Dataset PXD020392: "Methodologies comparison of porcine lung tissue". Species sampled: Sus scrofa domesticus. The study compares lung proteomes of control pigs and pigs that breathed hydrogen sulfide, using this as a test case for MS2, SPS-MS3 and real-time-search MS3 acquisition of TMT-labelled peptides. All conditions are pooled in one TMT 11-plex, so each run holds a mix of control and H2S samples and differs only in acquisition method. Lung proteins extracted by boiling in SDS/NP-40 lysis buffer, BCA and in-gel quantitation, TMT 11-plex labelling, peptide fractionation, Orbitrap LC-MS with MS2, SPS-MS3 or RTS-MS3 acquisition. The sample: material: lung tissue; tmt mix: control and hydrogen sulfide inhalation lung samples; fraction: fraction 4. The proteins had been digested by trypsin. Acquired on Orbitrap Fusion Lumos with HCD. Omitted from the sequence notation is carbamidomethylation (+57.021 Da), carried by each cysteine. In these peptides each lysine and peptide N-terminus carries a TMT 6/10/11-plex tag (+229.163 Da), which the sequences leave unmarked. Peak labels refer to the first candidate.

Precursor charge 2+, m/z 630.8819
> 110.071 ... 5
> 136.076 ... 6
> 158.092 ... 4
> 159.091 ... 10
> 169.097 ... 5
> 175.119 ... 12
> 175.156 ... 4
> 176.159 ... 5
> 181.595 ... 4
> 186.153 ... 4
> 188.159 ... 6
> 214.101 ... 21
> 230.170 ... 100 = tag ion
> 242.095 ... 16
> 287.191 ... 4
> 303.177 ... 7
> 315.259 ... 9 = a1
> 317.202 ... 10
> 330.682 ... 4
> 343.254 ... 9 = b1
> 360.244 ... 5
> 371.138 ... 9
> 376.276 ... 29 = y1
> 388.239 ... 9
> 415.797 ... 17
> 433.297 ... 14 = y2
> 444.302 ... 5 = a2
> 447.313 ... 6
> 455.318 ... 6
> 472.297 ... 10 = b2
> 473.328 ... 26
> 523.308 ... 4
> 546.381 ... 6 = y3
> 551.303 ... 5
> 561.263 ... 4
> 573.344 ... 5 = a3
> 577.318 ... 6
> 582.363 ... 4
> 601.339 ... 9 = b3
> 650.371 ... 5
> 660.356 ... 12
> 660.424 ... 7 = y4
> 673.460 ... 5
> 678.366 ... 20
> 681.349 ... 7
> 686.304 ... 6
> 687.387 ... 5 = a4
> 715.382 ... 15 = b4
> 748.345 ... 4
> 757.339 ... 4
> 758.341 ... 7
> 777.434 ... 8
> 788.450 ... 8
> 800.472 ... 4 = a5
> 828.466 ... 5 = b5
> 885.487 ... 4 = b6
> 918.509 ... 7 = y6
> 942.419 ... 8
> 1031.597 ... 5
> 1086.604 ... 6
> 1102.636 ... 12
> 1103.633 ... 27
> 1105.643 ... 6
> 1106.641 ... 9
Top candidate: LEENLGK
Confidence: tentative
Lower-ranked matches: LEENIGK (tentative)
These differ only by I and L, which have the same mass.
Observed mass: 1259.749 Da